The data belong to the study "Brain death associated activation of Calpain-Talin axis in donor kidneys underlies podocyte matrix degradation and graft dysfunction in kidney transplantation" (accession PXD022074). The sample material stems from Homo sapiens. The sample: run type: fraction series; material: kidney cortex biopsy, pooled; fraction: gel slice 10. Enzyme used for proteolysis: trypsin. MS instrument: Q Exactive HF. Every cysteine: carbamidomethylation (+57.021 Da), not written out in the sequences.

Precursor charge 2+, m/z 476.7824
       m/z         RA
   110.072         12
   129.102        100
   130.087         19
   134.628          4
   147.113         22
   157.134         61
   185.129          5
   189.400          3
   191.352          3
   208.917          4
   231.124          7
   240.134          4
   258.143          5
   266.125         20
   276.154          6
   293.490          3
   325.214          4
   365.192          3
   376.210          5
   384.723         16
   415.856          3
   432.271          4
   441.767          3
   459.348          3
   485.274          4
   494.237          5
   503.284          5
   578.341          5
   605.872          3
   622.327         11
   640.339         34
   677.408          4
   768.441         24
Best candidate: AIKHQVEK (firm)
Modifications: none
Elemental formula: C42H73N13O12
Theoretical neutral mass: 951.5502 Da
Precursor error: +0.1 ppm
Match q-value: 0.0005
From protein: Plexin-B2 (PLXNB2, O15031)
Protein positions: 1427-1434
Taxon: Homo sapiens
Measured neutral mass: 951.550 Da
Residues whose order the peaks leave open: A1-I2
Fragment assignments:
110.072	imm H
129.102	y1-H2O
130.087	y1-NH3
147.113	y1
157.134	a2
185.129	b2
258.143	y2-H2O
266.125	HQ internal
276.154	y2
365.192	HQV internal
376.210	y6-NH3(2+)
384.723	y6(2+)
432.271	b4-H2O
485.274	y4-H2O
494.237	HQVE internal
503.284	y4
578.341	b5
622.327	y5-H2O
640.339	y5
677.408	b6
768.441	y6